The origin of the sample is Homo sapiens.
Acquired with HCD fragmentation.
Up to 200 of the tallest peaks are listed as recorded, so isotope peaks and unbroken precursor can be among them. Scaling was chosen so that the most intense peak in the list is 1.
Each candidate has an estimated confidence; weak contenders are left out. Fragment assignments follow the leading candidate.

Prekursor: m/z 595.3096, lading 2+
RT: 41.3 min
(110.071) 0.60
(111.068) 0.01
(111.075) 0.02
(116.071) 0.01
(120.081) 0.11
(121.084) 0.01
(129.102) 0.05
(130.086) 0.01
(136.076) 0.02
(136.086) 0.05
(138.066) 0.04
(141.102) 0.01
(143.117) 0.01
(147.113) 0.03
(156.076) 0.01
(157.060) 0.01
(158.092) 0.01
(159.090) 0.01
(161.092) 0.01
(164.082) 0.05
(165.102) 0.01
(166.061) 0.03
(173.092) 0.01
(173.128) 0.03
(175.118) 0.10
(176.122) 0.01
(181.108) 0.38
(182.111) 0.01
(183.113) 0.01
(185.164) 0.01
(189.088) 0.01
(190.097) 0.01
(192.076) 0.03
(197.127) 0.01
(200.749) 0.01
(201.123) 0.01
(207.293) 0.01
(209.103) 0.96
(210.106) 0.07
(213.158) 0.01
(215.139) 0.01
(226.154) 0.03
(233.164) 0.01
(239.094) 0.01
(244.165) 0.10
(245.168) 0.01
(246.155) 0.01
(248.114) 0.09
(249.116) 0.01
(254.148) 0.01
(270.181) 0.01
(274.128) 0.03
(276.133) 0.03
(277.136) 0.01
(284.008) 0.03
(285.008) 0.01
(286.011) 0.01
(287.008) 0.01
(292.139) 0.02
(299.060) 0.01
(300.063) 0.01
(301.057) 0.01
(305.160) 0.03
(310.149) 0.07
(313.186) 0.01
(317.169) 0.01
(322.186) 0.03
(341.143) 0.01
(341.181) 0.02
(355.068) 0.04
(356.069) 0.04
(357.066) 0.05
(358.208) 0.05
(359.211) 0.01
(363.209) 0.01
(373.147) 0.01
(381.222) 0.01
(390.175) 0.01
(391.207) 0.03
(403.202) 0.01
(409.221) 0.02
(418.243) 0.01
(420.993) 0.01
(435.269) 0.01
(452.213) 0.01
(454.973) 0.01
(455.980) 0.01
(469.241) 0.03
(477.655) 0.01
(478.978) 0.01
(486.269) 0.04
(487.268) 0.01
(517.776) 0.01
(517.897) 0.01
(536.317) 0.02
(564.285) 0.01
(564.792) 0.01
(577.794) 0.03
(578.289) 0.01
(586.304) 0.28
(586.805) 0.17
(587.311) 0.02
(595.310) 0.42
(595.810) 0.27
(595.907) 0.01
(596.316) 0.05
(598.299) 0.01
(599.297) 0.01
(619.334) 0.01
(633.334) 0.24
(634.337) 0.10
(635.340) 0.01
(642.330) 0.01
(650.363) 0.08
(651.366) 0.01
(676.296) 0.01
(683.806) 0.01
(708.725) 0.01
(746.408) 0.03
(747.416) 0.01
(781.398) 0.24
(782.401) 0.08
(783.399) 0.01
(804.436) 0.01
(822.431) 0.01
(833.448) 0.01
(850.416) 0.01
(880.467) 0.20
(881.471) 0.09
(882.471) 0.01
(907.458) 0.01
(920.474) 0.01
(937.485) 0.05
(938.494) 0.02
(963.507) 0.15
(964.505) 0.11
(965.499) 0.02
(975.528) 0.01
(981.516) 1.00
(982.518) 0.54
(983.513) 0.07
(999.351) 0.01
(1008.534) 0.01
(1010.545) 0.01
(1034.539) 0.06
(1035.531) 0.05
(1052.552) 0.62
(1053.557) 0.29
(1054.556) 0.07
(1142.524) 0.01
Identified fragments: 175.118 -> y1 | 322.186 -> y2 | 435.269 -> y3 | 536.317 -> y4 | 650.363 -> y5 | 781.398 -> y6 | 391.207 -> y6^2 | 880.467 -> y7 | 981.516 -> y8 | 1052.552 -> y9 | 209.103 -> b2 | 310.149 -> b3 | 409.221 -> b4 | 158.092 -> y1-NH3 | 305.160 -> y2-NH3 | 418.243 -> y3-NH3 | 633.334 -> y5-NH3 | 317.169 -> y5-NH3^2 | 963.507 -> y8-H2O | 1034.539 -> y9-H2O | 517.776 -> y9-H2O^2 | 292.139 -> b3-H2O | 850.416 -> b8-H2O | 181.108 -> a2 | 381.222 -> a4 | 586.304 -> p-H2O^2 | 595.310 -> p^2 | 173.092 -> internal-AT | 173.128 -> internal-TV-CO | 183.113 -> internal-TV-H2O | 197.127 -> internal-TL-H2O | 201.123 -> internal-TV | 215.139 -> internal-TL | 403.202 -> internal-ATVM | 110.071 -> Imm-H | 120.081 -> Imm-F | 111.075 -> Imm-H iso1 | 121.084 -> Imm-F iso1 | 176.122 -> y1 iso1 | 182.111 -> a2 iso1 | 210.106 -> b2 iso1 | 586.805 -> p-H2O^2 iso1 | 587.311 -> p-H2O^2 iso2 | 595.810 -> p^2 iso1 | 596.316 -> p^2 iso2 | 634.337 -> y5-NH3 iso1 | 635.340 -> y5-NH3 iso2 | 651.366 -> y5 iso1 | 782.401 -> y6 iso1 | 783.399 -> y6 iso2 | 881.471 -> y7 iso1 | 882.471 -> y7 iso2 | 964.505 -> y8-H2O iso1 | 982.518 -> y8 iso1 | 983.513 -> y8 iso2 | 1053.557 -> y9 iso1 | 1054.556 -> y9 iso2
Peptide: HATVMNTLFR - confident
Modified residues: none
Molecular formula: C52H84N16O14S
Mass error: -2.3 ppm
Share of listed intensity explained: 83%
Cleavages seen: 9 of 9
Taxon: Homo sapiens
Order not fixed by the main ion series: none